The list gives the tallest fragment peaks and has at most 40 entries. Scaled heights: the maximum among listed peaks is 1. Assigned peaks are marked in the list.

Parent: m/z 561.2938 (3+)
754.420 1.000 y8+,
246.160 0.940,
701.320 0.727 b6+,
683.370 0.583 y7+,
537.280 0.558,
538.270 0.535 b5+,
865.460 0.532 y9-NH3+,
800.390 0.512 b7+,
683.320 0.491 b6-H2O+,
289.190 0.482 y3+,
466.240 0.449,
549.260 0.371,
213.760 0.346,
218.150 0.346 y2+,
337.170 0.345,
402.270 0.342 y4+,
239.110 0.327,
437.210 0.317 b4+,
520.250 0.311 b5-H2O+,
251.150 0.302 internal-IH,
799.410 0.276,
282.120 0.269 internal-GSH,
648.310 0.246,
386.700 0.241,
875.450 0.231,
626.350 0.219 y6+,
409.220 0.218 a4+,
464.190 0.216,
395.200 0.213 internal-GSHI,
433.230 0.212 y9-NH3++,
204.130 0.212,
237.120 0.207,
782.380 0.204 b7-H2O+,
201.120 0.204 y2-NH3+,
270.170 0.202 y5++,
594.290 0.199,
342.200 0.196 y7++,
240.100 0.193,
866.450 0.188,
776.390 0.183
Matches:
1. N[Deamidated]AIHTYVQAGSHIAAK (confidence 98%)
Modified residues: deamidation on N1; Molecular formula: C74H116N22O23; Calculated mass: 1680.8584 Da; Intensity explained: 60%; Cleavages seen: 11 of 15; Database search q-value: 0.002; Taxon: Rattus norvegicus; Neutral mass: 1680.860 Da

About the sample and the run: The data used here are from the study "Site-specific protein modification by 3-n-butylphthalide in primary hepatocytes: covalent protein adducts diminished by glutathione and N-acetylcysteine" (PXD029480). The sample derives from Rattus norvegicus. Primary rat hepatocyte proteins digested and analysed by LC-MS/MS on a Q Exactive HF-X to identify 3-OH-NBP-modified Cys, Lys and Ser sites. Protein cleavage by trypsin. Note that the instrument was Q Exactive HF-X.